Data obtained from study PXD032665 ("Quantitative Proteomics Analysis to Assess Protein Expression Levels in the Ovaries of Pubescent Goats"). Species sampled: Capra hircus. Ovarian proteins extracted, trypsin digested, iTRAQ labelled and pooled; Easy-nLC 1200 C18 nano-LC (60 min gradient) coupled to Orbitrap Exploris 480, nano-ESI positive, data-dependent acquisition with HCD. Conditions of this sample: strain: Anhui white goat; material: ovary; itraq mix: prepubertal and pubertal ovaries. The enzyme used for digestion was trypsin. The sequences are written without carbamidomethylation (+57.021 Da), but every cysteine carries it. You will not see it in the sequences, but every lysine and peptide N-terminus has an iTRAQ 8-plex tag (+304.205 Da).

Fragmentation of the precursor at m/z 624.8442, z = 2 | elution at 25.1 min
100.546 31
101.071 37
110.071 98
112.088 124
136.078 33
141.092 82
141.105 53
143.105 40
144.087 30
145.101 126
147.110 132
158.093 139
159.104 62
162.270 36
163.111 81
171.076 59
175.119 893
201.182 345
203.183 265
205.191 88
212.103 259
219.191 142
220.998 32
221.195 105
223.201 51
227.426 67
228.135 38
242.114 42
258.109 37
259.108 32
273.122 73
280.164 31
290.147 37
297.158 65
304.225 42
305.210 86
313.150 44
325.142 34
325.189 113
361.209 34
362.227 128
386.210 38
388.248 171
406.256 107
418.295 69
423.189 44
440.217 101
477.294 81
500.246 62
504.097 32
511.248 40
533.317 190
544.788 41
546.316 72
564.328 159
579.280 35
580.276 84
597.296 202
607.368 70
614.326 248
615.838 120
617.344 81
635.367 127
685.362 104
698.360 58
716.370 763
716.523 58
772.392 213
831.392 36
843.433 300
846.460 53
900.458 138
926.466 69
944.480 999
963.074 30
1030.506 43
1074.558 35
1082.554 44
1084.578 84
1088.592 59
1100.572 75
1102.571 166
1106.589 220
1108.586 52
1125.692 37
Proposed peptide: TASAPNLDR
Reliability: 0.99
PTMs: only the fixed ones; Monoisotopic mass: 1247.6777 Da; Precursor mass error: -3.1 ppm; Share of listed intensity explained: 35%; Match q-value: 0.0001; Protein match: PPFIA binding protein 1 (PPFIBP1, A0A452G678); Order taken from the database: P5-N6
Peak assignments:
- imm R-NH3, 112.088
- y_1-NH3, 158.093
- y_1, 175.119
- y_2-NH3, 273.122
- y_2, 290.147
- intact tag, 305.210
- PNL internal, 325.189
- y_3-NH3, 386.210
- b_1, 406.256
- b_2, 477.294
- y_4-NH3, 500.246
- b_3-H2O, 546.316
- b_3, 564.328
- y_5-NH3, 597.296
- a_4, 607.368
- y_5, 614.326
- parent-H2O 2+, 615.838
- b_4-H2O, 617.344
- b_4, 635.367
- y_6, 685.362
- y_7, 772.392
- y_8, 843.433
- b_6, 846.460
- b_8, 1074.558